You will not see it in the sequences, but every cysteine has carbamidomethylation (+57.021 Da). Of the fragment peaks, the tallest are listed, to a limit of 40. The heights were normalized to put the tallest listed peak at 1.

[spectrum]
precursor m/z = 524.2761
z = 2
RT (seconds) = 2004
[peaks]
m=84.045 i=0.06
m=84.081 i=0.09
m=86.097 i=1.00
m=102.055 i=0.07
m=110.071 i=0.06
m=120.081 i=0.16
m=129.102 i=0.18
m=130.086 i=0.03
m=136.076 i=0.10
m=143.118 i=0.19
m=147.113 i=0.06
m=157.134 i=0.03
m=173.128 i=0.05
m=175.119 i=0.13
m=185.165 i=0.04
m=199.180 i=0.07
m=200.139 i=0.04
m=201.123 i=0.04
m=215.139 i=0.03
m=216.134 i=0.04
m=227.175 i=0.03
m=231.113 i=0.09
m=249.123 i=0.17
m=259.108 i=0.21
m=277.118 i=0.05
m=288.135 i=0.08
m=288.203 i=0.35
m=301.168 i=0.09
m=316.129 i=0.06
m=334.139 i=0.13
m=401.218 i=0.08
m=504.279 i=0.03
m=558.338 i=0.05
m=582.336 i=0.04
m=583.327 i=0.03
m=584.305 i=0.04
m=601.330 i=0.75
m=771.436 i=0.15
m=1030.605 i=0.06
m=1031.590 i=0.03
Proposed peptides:
* EFGIPTDLR	99%
PTMs: none
Calculated mass: 1046.5397 Da
Share of listed intensity explained: 69%
Cleavages seen: 6 of 8
Assignments: 84.045 = E-H2O immonium; 86.097 = L/I immonium; 102.055 = a1; 120.081 = F immonium; 175.119 = y1; 249.123 = a2; 259.108 = b2-H2O; 277.118 = b2; 288.203 = y2; 301.168 = y5++; 316.129 = b3-H2O; 334.139 = b3; 504.279 = y4; 584.305 = y5-NH3; 601.330 = y5; 771.436 = y7

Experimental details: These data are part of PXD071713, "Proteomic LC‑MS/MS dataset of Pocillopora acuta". Derived from Pocillopora acuta. Sample conditions: material: whole larvae (pool of 10); time: stage 4 settler. The protease here was trypsin. Spectra were acquired by HCD fragmentation; the instrument was Q Exactive HF.